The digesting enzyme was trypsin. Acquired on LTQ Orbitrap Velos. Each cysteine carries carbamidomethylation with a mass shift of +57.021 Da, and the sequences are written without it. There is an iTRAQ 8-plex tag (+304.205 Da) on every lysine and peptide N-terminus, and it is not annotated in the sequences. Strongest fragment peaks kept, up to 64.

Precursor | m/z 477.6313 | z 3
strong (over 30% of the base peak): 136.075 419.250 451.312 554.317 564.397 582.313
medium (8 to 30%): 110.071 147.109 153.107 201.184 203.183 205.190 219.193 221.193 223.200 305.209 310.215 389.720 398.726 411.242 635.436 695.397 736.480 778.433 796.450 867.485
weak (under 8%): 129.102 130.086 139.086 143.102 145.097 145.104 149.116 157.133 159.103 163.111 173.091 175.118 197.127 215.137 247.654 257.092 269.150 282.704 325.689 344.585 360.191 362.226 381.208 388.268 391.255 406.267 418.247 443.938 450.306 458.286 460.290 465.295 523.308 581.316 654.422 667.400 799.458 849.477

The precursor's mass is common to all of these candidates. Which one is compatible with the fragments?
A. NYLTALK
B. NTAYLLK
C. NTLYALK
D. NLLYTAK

A
For the b and y ions, the match counts are 10 for A, 5 for B, 7 for C and 2 for D.

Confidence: secure
Fragment assignments:
| m/z | ion |
|---|---|
| 136.075 | Imm-Y |
| 145.097 | internal TA-CO |
| 173.091 | internal TA |
| 197.127 | internal LT-H2O |
| 215.137 | internal LT |
| 282.704 | y(2)++ |
| 305.209 | whole tag |
| 391.255 | a(1)+ |
| 419.250 | b(1)+ |
| 451.312 | y(1)+ |
| 554.317 | a(2)+ |
| 564.397 | y(2)+ |
| 582.313 | b(2)+ |
| 635.436 | y(3)+ |
| 667.400 | a(3)+ |
| 695.397 | b(3)+ |
| 736.480 | y(4)+ |
| 778.433 | b(4)-H2O+ |
| 796.450 | b(4)+ |
| 849.477 | b(5)-H2O+ |
| 867.485 | b(5)+ |